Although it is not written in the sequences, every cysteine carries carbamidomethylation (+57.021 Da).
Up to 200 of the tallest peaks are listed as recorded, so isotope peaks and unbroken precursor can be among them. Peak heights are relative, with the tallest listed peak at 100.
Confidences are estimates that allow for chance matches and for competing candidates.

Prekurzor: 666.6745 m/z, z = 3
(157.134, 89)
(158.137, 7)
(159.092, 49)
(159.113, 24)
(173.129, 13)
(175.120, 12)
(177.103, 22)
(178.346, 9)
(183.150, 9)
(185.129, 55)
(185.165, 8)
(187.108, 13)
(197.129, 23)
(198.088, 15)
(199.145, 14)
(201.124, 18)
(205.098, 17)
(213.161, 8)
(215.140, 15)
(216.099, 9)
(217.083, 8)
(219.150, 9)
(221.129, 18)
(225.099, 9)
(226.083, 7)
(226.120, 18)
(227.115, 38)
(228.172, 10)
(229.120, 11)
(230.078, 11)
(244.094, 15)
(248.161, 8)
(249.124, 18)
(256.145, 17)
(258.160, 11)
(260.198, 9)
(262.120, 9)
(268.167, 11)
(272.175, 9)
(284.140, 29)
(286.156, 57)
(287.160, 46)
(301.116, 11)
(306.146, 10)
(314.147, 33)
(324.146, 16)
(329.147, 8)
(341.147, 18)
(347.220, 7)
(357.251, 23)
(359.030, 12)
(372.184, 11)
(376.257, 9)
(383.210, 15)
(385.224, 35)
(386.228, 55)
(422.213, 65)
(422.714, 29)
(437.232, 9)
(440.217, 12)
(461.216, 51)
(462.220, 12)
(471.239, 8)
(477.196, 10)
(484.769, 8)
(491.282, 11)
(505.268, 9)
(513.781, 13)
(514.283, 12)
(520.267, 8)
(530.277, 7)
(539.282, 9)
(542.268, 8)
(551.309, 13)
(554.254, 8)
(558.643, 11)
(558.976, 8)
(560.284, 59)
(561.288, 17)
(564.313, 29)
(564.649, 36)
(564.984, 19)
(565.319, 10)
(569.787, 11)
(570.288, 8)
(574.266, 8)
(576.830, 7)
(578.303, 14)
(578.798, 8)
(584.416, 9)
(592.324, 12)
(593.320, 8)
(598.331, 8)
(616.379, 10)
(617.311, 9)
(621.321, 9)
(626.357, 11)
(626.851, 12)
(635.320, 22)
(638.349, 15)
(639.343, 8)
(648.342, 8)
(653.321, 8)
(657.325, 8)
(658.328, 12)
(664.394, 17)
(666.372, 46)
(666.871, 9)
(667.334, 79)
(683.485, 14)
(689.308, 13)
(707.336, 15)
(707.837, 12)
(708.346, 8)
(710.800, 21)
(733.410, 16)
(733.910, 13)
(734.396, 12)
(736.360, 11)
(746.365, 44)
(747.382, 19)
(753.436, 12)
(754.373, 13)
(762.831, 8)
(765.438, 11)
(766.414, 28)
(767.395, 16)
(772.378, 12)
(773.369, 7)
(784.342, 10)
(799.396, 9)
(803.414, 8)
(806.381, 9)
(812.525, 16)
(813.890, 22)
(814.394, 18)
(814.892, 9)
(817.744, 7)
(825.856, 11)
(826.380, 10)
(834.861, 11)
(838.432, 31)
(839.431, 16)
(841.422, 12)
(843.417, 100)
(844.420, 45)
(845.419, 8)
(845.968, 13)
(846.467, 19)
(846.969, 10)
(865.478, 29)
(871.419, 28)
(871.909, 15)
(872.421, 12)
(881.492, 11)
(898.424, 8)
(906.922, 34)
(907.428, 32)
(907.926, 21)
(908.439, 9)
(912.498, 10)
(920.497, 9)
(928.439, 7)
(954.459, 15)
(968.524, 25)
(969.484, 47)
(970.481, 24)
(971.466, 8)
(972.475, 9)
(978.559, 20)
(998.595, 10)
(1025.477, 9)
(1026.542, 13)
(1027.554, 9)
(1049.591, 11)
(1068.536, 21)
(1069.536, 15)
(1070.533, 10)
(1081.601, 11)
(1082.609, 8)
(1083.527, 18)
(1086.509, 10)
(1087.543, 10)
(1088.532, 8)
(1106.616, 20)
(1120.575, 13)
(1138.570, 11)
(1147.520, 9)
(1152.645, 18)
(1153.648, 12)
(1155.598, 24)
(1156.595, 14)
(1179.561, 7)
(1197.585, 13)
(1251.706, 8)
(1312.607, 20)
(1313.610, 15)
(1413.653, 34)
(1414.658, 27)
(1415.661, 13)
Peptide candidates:
* VKHWITFNEPWVFSHA [99%]
Share of listed intensity explained: 24% | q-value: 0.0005 | Neutral mass: 1997.002 Da
Fragment matches: 227.12 (y2), 314.15 (y3), 461.22 (y4), 560.28 (y5), 746.37 (y6), 843.42 (y7), 422.21 (y7++), 1086.51 (y9), 228.17 (b2), 551.31 (b4), 664.39 (b5), 765.44 (b6), 513.78 (b8++), 1155.60 (b9), 578.30 (b9++), 347.22 (b3-H2O), 505.27 (b8-NH3++), 1138.57 (b9-NH3), 569.79 (b9-NH3++), 341.15 (internal NEP), 383.21 (internal PWV), 437.23 (internal HWI), 471.24 (internal VFSH), 530.28 (internal PWVF), 617.31 (internal PWVFS), 754.37 (internal PWVFSH), 159.09 (Imm-W), 422.71 (y7++ M+1), 462.22 (y4 M+1), 514.28 (b8++ M+1), 561.29 (y5 M+1), 570.29 (b9-NH3++ M+1), 844.42 (y7 M+1), 845.42 (y7 M+2), 1156.60 (b9 M+1)

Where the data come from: Sample source (organism): Arabidopsis thaliana. Recorded for this sample: material: whole seedlings; time: 11 days old. Enzymatic digestion was performed using trypsin. Mass spectrometer: Orbitrap Fusion Lumos. Fragmentation method: HCD.